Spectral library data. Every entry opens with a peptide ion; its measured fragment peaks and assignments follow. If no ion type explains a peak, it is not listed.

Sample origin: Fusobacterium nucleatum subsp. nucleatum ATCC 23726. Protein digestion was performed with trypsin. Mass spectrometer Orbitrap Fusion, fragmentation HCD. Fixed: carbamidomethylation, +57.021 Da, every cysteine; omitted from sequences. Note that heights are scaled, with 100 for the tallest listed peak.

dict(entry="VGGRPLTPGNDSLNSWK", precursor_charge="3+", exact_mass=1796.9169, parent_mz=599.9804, mzs=[147.113, 155.081, 159.092, 173.129, 183.149, 187.144, 197.128, 201.123, 211.144, 215.139, 269.125, 271.152, 333.193, 370.220, 384.152, 420.225, 517.241, 534.267, 552.362, 559.268, 580.358, 647.353, 653.410, 663.395, 681.405, 734.384, 835.479, 849.411, 849.932, 963.454, 1003.449, 1020.475, 1100.503, 1117.527], intensities=[52, 21, 40, 14, 14, 38, 13, 11, 15, 22, 20, 14, 33, 37, 28, 32, 12, 28, 30, 27, 39, 21, 75, 88, 100, 44, 20, 25, 26, 22, 16, 57, 12, 33], label=["y1", "PG internal", "imm. W", "SL-CO internal", "PL-CO internal", "LT-CO internal", "LT-H2O internal", "SL internal", "PL internal", "LT internal", "PGN internal", "GGR internal", "y2", "b4", "PGND internal", "y3", "y4-NH3", "y4", "a6", "y10^2", "b6", "y5", "a7", "b7-H2O", "b7", "y6", "b9", "y7", "y16^2", "y8", "y9-NH3", "y9", "y10-NH3", "y10"])
Estimated confidence: 99%